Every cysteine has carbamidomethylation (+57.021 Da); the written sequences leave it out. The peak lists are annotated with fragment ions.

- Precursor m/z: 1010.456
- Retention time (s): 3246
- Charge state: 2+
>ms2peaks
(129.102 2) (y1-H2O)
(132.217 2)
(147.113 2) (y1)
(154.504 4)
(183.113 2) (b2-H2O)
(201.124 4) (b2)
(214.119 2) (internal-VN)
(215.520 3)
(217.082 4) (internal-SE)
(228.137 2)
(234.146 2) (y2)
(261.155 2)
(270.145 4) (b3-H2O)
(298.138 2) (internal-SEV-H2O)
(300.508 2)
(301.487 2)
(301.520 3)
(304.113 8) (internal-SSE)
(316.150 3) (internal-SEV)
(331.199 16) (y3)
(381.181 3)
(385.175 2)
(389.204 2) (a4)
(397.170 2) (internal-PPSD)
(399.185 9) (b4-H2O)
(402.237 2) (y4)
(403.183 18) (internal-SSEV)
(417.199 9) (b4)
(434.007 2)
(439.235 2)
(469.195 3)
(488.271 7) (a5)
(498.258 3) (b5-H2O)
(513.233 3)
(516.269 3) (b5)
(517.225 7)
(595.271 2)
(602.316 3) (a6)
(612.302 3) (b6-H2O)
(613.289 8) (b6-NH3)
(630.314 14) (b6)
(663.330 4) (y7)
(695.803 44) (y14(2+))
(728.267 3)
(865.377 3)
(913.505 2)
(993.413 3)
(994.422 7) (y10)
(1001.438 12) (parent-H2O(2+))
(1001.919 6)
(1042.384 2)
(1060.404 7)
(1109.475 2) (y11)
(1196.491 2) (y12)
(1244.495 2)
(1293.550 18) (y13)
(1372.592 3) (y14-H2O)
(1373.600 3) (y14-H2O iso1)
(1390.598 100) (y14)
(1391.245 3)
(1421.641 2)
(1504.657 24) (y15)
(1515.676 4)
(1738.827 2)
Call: ISSEVNPPSDESDSSSAPSK (confidence 0.99)
Share of listed intensity explained: 81% | Bonds covered: 13 of 19 | Measured neutral mass: 2018.897 Da | Order taken from the database: I1-S2, S3-E4, E11-D13

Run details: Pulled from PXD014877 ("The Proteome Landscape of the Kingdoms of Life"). Recorded for this sample: organism: Gallus gallus; fraction: high-pH fraction 7. The digest was prepared with trypsin. MS2 spectra: HCD, acquired on Q Exactive.